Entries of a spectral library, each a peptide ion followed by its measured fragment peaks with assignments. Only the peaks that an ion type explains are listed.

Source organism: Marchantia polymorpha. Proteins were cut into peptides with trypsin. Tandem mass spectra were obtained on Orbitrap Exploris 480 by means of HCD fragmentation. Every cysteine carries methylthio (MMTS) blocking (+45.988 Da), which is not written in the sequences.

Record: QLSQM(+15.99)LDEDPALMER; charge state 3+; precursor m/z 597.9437
#1 175.119=26 "y1"
#2 214.154=4 "a2"
#3 242.150=5 "b2"
#4 282.181=5 "int(PAL)"
#5 304.161=5 "y2"
#6 358.691=18 "y6^2"
#7 360.103=6 "int(DED)"
#8 363.133=5 "int(SQM(+15.99))"
#9 435.201=18 "y3"
#10 439.230=9 "b4-18"
#11 440.210=10 "b4-17"
#12 457.239=10 "b4"
#13 548.284=37 "y4"
#14 586.266=6 "b5-18"
#15 587.248=15 "b5-17"
#16 604.273=10 "b5"
#17 619.321=30 "y5"
#18 699.350=6 "b6-18"
#19 716.374=100 "y6"
#20 831.398=8 "y7"
#21 1075.469=6 "y9"
Posterior probability: 0.99

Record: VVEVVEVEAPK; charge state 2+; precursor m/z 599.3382
#1 129.102=8 "y1-18"
#2 130.086=2 "y1-17"
#3 147.113=6 "y1"
#4 169.097=2 "int(AP)"
#5 171.149=100 "a2"
#6 199.144=54 "b2"
#7 201.086=3 "int(EA)"
#8 201.123=18 "int(VE-28)"
#9 211.107=4 "int(VE-18)"
#10 226.154=4 "y2-18"
#11 229.118=27 "int(VE)"
#12 244.165=31 "y2"
#13 300.155=6 "int(VEA)"
#14 300.191=5 "a3"
#15 310.176=5 "b3-18"
#16 315.202=17 "y3"
#17 328.186=38 "b3"
#18 340.150=2 "int(EVE-18)"
#19 358.160=5 "int(EVE)"
#20 399.259=3 "a4"
#21 426.234=3 "y4-18"
#22 427.253=7 "b4"
#23 429.197=6 "int(EVEA)"
#24 444.244=10 "y4"
#25 457.229=12 "int(EVVE)"
#26 500.272=4 "y9^2"
#27 543.313=15 "y5"
#28 654.347=3 "y6-18"
#29 672.355=22 "y6"
#30 771.424=37 "y7"
#31 870.492=24 "y8"
#32 981.524=5 "y9-18"
#33 999.534=44 "y9"
#34 1098.601=5 "y10"
Posterior probability: 0.99

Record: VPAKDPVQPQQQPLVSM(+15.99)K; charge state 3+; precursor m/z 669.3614
#1 129.102=26 "y1-18"
#2 147.113=13 "y1"
#3 169.134=29 "a2"
#4 197.128=26 "b2"
#5 198.123=13 "int(QP-28)"
#6 226.118=66 "int(QP)"
#7 257.123=16 "int(QQ)"
#8 294.147=16 "y2"
#9 297.191=17 "int(PAK)"
#10 317.181=23 "y3-64"
#11 325.187=18 "int(PVQ)"
#12 345.696=14 "y6^2"
#13 354.177=33 "int(QPQ)"
#14 381.180=61 "y3"
#15 396.260=9 "b4"
#16 409.724=10 "y7^2"
#17 412.218=29 "int(PAKD)"
#18 416.250=11 "y4-64"
#19 440.214=15 "int(DPVQ)"
#20 467.262=9 "int(QQPL)"
#21 480.247=15 "y4"
#22 482.234=31 "int(QPQQ)"
#23 511.286=39 "b5"
#24 554.310=16 "y10-64^2"
#25 577.795=13 "y10-17^2"
#26 578.298=13 "y10-17^2 13C"
#27 586.310=35 "y10^2"
#28 608.334=18 "b6"
#29 626.386=62 "y6-64"
#30 690.384=100 "y6"
#31 707.407=39 "b7"
#32 801.418=24 "y7-17"
#33 818.443=19 "y7"
#34 835.466=71 "b8"
#35 929.475=20 "y8-17"
#36 946.501=22 "y8"
#37 1107.612=30 "y10-64"
#38 1171.612=40 "y10"
Posterior probability: 0.99

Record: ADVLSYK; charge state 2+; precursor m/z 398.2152
#1 129.102=52 "y1-18"
#2 130.086=33 "y1-17"
#3 136.076=56 "imm Y"
#4 147.113=88 "y1"
#5 159.076=79 "a2"
#6 183.112=3 "int(LS-18)"
#7 185.165=22 "int(VL-28)"
#8 187.071=69 "b2"
#9 187.107=30 "int(DV-28)"
#10 201.123=10 "int(LS)"
#11 213.160=19 "int(VL)"
#12 215.102=21 "int(DV)"
#13 223.107=29 "int(SY-28)"
#14 251.101=5 "int(SY)"
#15 258.144=8 "a3"
#16 282.181=17 "int(VLS-18)"
#17 286.139=16 "b3"
#18 292.165=9 "y2-18"
#19 293.150=5 "y2-17"
#20 300.192=11 "int(VLS)"
#21 310.175=81 "y2"
#22 328.187=12 "int(DVL)"
#23 379.199=5 "y3-18"
#24 415.221=8 "int(DVLS)"
#25 463.254=4 "int(VLSY)"
#26 492.281=10 "y4-18"
#27 510.291=100 "y4"
#28 609.359=87 "y5"
#29 706.376=7 "y6-18"
#30 724.386=51 "y6"
Posterior probability: 0.98

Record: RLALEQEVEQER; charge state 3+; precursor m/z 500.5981
#1 127.086=44 "b2-17^2"
#2 158.092=75 "y1-17"
#3 175.119=41 "y1"
#4 341.229=35 "b3"
#5 426.318=26 "a4"
#6 432.222=34 "y3"
#7 454.313=81 "b4"
#8 543.252=17 "y4-18"
#9 555.360=21 "a5"
#10 561.261=100 "y4"
#11 583.355=85 "b5"
#12 660.329=75 "y5"
#13 711.413=43 "b6"
#14 789.371=41 "y6"
#15 812.460=16 "a7"
#16 840.456=45 "b7"
Posterior probability: 0.99